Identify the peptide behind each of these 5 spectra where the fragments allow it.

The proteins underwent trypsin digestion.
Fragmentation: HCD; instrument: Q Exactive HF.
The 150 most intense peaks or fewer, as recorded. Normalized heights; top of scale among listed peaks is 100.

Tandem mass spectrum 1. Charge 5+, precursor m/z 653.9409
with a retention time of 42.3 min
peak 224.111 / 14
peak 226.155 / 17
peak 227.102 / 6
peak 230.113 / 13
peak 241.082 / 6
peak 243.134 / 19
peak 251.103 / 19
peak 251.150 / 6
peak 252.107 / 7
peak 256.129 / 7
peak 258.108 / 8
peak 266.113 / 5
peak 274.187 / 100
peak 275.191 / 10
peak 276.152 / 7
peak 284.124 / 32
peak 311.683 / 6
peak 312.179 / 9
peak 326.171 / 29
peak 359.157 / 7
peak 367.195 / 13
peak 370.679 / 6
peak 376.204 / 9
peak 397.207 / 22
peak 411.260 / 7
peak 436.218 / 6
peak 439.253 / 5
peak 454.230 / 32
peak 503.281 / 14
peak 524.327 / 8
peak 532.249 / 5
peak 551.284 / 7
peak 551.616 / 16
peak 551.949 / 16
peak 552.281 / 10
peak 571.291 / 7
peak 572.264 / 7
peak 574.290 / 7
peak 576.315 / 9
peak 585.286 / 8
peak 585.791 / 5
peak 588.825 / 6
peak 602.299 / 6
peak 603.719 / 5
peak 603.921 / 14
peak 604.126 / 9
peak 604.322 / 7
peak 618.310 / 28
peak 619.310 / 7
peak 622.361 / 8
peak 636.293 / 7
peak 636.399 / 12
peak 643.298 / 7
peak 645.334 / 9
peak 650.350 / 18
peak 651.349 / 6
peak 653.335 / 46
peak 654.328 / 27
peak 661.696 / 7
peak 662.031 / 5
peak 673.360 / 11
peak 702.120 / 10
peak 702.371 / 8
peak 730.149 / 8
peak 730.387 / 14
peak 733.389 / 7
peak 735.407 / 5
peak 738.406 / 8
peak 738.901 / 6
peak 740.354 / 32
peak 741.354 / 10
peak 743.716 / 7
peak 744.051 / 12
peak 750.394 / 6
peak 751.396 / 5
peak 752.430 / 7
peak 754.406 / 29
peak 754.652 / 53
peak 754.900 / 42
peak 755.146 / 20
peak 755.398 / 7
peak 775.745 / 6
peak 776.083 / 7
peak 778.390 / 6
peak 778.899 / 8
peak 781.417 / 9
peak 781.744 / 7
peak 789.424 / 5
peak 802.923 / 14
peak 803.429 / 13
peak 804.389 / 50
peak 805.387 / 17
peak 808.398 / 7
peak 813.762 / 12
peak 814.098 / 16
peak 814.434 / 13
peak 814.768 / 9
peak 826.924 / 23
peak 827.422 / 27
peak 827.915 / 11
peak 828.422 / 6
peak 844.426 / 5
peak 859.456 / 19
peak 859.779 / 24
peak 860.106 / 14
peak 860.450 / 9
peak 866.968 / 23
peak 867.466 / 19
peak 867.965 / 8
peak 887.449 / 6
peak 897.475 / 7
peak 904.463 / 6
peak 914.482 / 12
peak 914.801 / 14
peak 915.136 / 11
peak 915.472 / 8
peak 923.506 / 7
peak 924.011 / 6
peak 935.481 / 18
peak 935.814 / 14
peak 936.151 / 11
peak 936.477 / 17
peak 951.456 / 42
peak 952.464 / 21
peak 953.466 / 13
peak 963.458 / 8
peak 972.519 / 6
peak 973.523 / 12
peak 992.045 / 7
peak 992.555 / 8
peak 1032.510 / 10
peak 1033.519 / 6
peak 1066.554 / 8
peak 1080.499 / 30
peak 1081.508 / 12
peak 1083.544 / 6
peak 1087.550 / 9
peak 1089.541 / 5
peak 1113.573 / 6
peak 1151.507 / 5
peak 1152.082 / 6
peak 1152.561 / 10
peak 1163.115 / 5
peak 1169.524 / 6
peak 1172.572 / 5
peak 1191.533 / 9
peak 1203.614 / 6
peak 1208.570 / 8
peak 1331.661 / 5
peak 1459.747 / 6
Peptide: SYPLDIHS(fo)VQDHLKELADRYAIVANDVR
Est. probability: 0.80
Close rivals: other (0.20)
Assignments: 274.187 (y2+); 574.290 (y5+); 673.360 (y6+); 588.825 (y10++); 738.406 (y13++); 802.923 (y14++); 866.968 (y15++); 923.506 (y16++); 992.045 (y17++); 661.696 (y17+++); 1113.573 (y19++); 1163.115 (y20++); 775.745 (y20+++); 859.779 (y22+++); 1459.747 (y25++); 973.523 (y25+++); 603.921 (y26^5); 251.103 (b2+); 827.422 (b21+++); 808.398 (b7-H2O+); 326.171 (int(PLD)); 439.253 (int(PLDI)); 576.315 (int(PLDIH)); 252.107 (b2+ isotope); 275.191 (y2+ isotope); 604.126 (y26^5 isotope); 604.322 (y26^5 2nd isotope); 662.031 (y17+++ isotope); 776.083 (y20+++ isotope); 803.429 (y14++ isotope); 860.106 (y22+++ isotope); 867.466 (y15++ isotope); 867.965 (y15++ 2nd isotope); 924.011 (y16++ isotope); 992.555 (y17++ isotope)

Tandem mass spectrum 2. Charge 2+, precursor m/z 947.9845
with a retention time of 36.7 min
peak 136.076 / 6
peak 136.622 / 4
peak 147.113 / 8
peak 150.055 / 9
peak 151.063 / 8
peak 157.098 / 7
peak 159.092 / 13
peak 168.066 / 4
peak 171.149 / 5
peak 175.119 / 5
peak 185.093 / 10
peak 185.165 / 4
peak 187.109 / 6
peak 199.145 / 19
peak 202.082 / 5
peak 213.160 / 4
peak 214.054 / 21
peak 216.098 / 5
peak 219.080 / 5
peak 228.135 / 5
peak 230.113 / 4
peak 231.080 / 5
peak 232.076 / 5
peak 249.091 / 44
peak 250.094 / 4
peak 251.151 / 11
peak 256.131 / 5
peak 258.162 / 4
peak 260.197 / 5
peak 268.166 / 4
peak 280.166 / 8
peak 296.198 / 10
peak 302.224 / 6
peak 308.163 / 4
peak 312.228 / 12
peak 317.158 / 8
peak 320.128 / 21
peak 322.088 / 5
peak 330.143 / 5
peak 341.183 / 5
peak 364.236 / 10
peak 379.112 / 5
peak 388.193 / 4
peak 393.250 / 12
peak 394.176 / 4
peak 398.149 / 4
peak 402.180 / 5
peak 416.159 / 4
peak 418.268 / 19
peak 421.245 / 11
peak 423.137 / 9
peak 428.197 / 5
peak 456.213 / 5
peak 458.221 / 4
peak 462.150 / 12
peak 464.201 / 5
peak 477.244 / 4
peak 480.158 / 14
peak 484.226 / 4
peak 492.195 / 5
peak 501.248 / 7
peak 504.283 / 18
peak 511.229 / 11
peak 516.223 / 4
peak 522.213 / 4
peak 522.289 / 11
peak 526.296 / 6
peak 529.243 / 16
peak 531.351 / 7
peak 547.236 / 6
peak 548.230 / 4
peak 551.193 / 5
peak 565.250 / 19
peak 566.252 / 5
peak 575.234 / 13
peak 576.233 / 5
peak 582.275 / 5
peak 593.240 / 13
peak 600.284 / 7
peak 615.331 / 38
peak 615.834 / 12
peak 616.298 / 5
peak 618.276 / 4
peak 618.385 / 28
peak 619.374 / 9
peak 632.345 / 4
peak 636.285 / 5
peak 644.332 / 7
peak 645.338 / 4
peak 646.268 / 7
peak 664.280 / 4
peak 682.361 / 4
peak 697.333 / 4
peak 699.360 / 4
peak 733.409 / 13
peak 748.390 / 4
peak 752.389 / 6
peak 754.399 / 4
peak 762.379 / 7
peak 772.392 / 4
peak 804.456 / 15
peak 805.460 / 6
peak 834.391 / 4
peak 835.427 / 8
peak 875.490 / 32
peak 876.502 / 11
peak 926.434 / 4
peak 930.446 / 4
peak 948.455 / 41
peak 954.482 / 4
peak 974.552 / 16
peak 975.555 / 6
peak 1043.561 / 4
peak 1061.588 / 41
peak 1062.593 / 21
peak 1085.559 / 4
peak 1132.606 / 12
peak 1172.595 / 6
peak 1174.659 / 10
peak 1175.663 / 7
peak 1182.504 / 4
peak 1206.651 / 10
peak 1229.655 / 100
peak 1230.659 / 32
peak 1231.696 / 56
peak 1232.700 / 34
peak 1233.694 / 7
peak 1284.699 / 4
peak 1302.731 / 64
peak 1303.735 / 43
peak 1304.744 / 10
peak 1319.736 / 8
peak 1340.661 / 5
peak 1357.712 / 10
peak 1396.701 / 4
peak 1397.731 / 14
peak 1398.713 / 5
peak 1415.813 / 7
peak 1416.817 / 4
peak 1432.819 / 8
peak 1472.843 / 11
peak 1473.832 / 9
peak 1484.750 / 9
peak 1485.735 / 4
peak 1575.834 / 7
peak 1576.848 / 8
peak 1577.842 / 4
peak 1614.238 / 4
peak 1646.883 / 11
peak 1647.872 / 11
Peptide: TM(ox)ACGIAGLSVAADSLSAIK
Est. probability: 0.99
Close rivals: n/a
PTMs: oxidation on M2
Elemental formula: C79H139N21O28S2
Error: +0.2 ppm
Bond coverage: 17 of 19
Assignments: 147.113 (y1+); 260.197 (y2+); 418.268 (y4+); 531.351 (y5+); 618.385 (y6+); 733.409 (y7+); 804.456 (y8+); 875.490 (y9+); 974.552 (y10+); 1061.588 (y11+); 1174.659 (y12+); 1231.696 (y13+); 1302.731 (y14+); 1415.813 (y15+); 1472.843 (y16+); 1575.834 (y17+); 1646.883 (y18+); 249.091 (b2+); 320.128 (b3+); 423.137 (b4+); 480.158 (b5+); 593.240 (b6+); 664.280 (b7+); 834.391 (b9+); 522.289 (y11-H2O++); 185.093 (b2-CH4SO+); 231.080 (b2-H2O+); 256.131 (b3-CH4SO+); 416.159 (b5-CH4SO+); 462.150 (b5-H2O+); 529.243 (b6-CH4SO+); 575.234 (b6-H2O+); 600.284 (b7-CH4SO+); 646.268 (b7-H2O+); 565.250 (a6+); 636.285 (a7+); 187.109 (int(SV)); 219.080 (int(M(ox)A)); 232.076 (int(ACG)); 322.088 (int(M(ox)AC)); 379.112 (int(M(ox)ACG)); 250.094 (b2+ isotope); 566.252 (a6+ isotope); 576.233 (b6-H2O+ isotope); 805.460 (y8+ isotope); 975.555 (y10+ isotope); 1062.593 (y11+ isotope); 1175.663 (y12+ isotope); 1232.700 (y13+ isotope); 1233.694 (y13+ 2nd isotope); 1303.735 (y14+ isotope); 1304.744 (y14+ 2nd isotope); 1416.817 (y15+ isotope); 1576.848 (y17+ isotope); 1577.842 (y17+ 2nd isotope)

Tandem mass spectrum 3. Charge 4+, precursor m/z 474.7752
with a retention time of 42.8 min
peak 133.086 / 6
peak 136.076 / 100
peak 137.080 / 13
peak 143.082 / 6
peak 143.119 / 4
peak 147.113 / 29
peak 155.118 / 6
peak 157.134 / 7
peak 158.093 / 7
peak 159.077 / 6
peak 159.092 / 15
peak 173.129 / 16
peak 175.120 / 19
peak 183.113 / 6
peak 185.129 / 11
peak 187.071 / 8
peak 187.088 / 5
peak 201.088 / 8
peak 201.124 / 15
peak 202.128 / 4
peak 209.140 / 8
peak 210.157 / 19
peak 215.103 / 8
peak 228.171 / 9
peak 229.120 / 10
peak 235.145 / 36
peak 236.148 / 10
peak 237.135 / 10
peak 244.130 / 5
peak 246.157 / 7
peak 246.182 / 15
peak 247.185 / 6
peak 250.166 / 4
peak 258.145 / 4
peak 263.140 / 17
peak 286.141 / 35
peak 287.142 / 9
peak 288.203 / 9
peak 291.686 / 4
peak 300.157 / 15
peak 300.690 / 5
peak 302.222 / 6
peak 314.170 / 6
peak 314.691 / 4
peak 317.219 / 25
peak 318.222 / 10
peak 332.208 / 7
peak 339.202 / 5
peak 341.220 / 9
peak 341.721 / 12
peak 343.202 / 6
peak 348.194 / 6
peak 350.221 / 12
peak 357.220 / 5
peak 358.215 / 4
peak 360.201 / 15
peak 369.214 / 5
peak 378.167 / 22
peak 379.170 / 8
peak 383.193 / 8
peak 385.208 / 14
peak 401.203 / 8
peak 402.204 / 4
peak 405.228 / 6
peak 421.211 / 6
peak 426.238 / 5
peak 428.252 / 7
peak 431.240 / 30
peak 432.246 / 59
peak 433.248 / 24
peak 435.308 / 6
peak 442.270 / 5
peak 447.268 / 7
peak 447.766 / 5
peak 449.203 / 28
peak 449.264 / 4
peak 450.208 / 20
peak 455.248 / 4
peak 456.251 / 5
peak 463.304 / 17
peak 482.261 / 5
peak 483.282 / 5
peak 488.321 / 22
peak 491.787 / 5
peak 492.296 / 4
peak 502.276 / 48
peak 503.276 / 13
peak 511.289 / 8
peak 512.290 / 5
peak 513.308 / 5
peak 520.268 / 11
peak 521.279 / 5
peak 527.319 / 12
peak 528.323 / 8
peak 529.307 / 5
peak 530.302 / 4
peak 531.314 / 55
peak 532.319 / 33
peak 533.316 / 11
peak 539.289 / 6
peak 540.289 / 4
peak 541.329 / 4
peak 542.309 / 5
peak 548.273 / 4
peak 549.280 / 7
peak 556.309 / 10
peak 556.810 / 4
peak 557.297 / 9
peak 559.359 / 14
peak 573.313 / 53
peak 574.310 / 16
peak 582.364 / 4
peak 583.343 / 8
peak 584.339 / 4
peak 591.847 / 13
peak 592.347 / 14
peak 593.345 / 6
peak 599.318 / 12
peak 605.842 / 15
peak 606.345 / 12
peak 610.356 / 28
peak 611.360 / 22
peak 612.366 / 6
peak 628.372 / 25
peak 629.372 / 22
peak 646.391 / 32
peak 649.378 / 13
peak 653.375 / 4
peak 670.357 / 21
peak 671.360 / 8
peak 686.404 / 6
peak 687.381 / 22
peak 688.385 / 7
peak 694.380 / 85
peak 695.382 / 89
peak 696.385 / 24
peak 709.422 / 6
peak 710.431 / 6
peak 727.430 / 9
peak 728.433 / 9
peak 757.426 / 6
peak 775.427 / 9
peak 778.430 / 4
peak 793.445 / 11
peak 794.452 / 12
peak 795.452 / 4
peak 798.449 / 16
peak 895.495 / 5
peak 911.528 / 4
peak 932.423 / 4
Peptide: unidentified

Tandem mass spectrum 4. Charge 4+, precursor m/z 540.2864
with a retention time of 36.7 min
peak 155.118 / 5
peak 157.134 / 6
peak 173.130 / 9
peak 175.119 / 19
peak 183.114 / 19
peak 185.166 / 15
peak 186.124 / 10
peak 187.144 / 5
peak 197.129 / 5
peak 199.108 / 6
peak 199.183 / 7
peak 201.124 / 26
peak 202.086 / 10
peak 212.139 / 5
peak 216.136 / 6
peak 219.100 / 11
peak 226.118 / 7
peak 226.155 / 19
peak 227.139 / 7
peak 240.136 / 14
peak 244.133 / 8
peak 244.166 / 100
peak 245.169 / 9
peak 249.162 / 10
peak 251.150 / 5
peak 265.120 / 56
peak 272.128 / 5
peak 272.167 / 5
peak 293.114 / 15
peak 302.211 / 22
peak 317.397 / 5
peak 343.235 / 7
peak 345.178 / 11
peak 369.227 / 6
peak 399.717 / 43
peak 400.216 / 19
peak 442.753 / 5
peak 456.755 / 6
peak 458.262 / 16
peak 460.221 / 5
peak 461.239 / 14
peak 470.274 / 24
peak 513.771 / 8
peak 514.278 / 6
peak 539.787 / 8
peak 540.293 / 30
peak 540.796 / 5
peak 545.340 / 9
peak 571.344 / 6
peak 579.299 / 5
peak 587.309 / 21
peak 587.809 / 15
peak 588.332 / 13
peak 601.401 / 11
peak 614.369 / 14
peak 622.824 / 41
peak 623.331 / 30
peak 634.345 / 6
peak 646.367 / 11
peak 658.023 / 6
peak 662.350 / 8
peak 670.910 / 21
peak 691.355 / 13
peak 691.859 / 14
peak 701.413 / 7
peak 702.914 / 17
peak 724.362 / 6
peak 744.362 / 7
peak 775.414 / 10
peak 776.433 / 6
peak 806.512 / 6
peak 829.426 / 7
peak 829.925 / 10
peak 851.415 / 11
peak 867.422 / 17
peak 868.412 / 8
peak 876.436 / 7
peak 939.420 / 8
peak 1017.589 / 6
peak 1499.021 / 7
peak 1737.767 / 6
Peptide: GAEKIYLHAFLDGRDTPPR at M+2
Est. probability: 0.90
Close rivals: n/a
PTMs: none
Elemental formula: C97H150N28O28
Bond coverage: 11 of 18
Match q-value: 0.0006
Assignments: 175.119 (y1+); 272.167 (y2+); 369.227 (y3+); 470.274 (y4+); 399.717 (y7++); 513.771 (y9++); 587.309 (y10++); 622.824 (y11++); 691.355 (y12++); 461.239 (y12+++); 829.426 (y14++); 662.350 (b6+); 456.755 (b8++); 724.362 (y6-NH3+); 539.787 (prec++++); 400.216 (y7++ isotope); 514.278 (y9++ isotope); 587.809 (y10++ isotope); 623.331 (y11++ isotope); 691.859 (y12++ isotope); 829.925 (y14++ isotope)

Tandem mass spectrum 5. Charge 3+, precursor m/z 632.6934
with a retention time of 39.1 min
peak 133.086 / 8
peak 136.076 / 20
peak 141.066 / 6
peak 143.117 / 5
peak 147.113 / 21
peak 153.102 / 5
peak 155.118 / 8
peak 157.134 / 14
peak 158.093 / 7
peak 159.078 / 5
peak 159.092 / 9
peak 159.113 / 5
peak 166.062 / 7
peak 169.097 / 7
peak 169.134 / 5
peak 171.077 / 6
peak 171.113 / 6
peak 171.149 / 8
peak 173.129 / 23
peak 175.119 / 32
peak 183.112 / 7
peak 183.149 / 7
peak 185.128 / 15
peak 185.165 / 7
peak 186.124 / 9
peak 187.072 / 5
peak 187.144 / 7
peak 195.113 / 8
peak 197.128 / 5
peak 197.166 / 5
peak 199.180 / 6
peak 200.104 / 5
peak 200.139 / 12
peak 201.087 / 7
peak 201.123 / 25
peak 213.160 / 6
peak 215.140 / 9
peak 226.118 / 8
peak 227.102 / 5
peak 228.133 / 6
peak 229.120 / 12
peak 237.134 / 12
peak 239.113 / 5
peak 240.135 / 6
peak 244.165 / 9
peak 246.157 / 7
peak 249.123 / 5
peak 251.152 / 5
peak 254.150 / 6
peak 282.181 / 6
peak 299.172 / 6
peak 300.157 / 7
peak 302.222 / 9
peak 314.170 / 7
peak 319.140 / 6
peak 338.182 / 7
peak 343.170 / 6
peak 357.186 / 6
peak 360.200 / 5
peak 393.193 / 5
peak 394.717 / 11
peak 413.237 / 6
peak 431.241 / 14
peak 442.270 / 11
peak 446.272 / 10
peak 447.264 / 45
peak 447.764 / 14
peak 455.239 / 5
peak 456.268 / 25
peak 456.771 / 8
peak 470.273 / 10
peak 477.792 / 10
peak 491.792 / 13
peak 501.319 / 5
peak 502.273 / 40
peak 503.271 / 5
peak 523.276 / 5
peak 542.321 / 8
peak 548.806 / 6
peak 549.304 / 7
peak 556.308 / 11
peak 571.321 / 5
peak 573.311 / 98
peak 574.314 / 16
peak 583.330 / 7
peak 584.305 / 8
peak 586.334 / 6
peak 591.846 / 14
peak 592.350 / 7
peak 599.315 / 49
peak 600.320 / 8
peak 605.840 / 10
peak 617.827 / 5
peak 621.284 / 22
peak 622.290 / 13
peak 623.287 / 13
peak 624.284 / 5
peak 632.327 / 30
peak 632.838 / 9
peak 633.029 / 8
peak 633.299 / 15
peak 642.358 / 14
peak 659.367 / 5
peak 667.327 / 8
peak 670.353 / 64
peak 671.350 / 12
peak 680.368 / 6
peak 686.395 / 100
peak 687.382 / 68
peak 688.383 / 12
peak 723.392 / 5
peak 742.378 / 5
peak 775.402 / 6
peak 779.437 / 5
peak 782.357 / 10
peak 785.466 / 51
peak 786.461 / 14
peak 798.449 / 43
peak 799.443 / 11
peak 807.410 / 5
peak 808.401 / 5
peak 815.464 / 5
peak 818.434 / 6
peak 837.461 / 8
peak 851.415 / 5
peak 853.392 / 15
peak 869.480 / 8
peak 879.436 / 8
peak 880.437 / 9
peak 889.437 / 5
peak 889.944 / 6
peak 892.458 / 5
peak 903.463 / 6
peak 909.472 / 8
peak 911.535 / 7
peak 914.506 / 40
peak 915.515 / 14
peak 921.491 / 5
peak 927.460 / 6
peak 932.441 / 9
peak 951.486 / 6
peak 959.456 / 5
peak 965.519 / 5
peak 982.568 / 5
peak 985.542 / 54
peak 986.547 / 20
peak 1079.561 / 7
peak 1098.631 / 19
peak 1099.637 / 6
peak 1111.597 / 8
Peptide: no confident match